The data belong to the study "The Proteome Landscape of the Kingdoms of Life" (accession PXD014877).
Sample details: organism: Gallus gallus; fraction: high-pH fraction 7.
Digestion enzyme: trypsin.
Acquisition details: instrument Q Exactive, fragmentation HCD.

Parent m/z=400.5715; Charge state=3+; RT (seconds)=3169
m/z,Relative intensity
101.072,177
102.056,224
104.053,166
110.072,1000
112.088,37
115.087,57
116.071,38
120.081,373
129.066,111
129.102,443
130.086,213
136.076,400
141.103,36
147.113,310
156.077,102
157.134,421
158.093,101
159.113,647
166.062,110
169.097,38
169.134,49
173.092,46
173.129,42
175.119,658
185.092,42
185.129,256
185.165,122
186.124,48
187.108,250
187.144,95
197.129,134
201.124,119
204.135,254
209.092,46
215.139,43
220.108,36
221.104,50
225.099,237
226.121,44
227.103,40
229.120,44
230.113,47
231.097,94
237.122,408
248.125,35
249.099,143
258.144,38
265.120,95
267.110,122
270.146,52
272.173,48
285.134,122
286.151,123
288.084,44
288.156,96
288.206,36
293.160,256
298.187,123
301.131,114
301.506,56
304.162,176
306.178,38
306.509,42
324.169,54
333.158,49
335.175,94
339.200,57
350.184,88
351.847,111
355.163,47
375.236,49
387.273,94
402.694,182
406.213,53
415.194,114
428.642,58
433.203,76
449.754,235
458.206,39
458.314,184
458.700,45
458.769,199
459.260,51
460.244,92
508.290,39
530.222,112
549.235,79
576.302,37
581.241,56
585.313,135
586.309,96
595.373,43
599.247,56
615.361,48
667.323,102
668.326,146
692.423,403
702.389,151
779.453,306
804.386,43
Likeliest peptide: ALVHSPHAIVR
Match probability: 99%
Alternative assignments: none
PTMs: none | Formula: C54H90N18O13 | Mass error: -0.7 ppm | Explained intensity: 30% | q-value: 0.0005 | Protein's organism: Gallus gallus | Order not shown by the fragments: A1-L2, I9-V10
Marked peaks: imm. H = 110.072 | y1 = 175.119 | a2 = 157.134 | y6 = 692.423 | y7 = 779.453 | b2 = 185.129 | y8-H2O^2 = 449.754 | y4 = 458.314 | y5^2 = 298.187 | y1-NH3 = 158.093 | y3 = 387.273 | y9^3 = 339.200 | VHS internal = 324.169 | y5 = 595.373 | y8^3 iso1 = 306.509 | b5 = 508.290 | y8^3 = 306.178 | imm. R-NH3 = 112.088